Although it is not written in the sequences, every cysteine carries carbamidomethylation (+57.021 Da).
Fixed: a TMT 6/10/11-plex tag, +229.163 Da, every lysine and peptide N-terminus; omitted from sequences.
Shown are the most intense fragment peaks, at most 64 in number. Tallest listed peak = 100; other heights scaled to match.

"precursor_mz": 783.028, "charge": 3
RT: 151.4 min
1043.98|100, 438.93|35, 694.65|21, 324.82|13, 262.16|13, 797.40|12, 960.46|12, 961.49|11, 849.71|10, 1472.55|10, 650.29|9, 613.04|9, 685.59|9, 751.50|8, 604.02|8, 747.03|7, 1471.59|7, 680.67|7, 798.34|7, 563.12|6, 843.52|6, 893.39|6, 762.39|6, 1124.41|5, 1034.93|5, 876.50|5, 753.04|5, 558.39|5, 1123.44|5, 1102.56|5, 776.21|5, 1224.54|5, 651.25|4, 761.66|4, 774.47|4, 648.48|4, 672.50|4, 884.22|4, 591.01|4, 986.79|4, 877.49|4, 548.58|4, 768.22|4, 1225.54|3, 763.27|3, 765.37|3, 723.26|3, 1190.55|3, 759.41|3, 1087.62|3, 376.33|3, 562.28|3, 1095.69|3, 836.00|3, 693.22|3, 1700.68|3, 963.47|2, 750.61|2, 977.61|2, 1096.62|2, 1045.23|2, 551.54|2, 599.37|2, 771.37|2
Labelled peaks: {"y2": 262.16, "y4": 563.12, "y5": 650.29, "y6": 797.40, "y7": 960.46, "y8": 1123.44, "y11": 1471.59, "b3": 648.48, "b3++": 324.82, "b5": 876.50, "b5++": 438.93, "b6": 963.47, "b9++": 694.65, "b11++": 849.71, "b9-H2O++": 685.59, "b8++ or y9++": 613.04, "y5 isotope": 651.25, "y6 isotope": 798.34, "b5 isotope": 877.49}
Best candidate: RFDIDSCTYYFSWDSR (99%)
Modified residues: only the fixed ones; Bond coverage: 9 of 15; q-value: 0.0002; Taxon: Homo sapiens; Precursor neutral mass: 2346.062 Da

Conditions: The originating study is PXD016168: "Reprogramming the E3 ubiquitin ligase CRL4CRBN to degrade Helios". The specimen is from Homo sapiens. Sample conditions: run type: fraction series; strain: Jurkat; material: cells; health: T-cell acute lymphoblastic leukemia cell line; time: 4 hours; tmt channels: vehicle (DMSO) x3, ALV1 1 µM, ALV2 1 µM; fraction: 7. Cleaved with trypsin. Instrument: Orbitrap Fusion Lumos (fragmentation by CID). MS2 resolution: low (0.5 m/z tolerance).